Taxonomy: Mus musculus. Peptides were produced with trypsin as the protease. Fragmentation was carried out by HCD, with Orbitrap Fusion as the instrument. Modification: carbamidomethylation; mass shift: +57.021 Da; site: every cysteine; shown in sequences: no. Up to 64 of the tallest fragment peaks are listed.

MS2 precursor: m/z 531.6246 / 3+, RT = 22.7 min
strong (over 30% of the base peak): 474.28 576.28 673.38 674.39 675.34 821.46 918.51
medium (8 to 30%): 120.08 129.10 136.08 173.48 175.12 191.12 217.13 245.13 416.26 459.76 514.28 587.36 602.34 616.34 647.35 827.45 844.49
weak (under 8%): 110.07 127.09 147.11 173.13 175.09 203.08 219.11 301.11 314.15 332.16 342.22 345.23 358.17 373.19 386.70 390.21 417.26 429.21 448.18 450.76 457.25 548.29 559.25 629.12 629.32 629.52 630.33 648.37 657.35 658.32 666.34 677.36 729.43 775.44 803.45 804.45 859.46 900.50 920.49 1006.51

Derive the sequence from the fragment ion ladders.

Precursor record: m/z 531.6246 | charge 3+ | neutral mass 1591.852 Da.

The y ions, taken from the C-terminus, build up from water plus a proton (19.018):
y1 175.12: +156.10 = R
y(n) 417.26: +242.14 = a gap that could be E + L/I, or K + N
y(n) 474.28: +57.02 = G
y(n) 587.36: +113.08 = L/I
y(n) 674.39: +87.03 = S
y(n) 821.46: +147.07 = F
y(n) 918.51: +97.05 = P
Last y -> MH+ (whole peptide): 674.35 = a stretch that the mass alone does not identify

b series | from N-terminus | start H+ (1.007):
b(n) 358.17: +357.16 = a stretch that the mass alone does not identify
b(n) 429.21: +71.04 = A
b(n) 576.28: +147.07 = F
b(n) 675.34: +99.06 = V
b(n) 1006.51: +331.17 = a stretch that the mass alone does not identify

So far the sequence reads <357.16>AFVPFSLG<242.14>R, with masses in place of the unread parts. L is written for L/I.

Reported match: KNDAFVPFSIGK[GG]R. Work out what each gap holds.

Gap 357.16 -> KND (357.165)
Gap 242.14 -> K[GG] (242.138)
Total: 1591.847 Da calculated, 1591.852 Da from the precursor.

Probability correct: 0.99
Annotated peaks: 674.39 y5; 675.34 b6; 918.51 y7; 821.46 y6; 474.28 y3; 576.28 b5; 459.76 y7^2+; 587.36 y4; 120.08 immonium F; 217.13 internal PF-CO; 647.35 a6; 191.12 internal AF-CO; 175.12 y1; 245.13 internal PF; 417.26 y2; 314.15 internal PFS-H2O; 658.32 b6-NH3; 301.11 internal NDA; 332.16 internal PFS; 219.11 internal AF; 457.25 y3-NH3; 559.25 b5-NH3; 450.76 y7-H2O^2+; 429.21 b4; 448.18 internal NDAF; 386.70 b7^2+; 900.50 y7-H2O; 1006.51 b9; 358.17 b3; 803.45 y6-H2O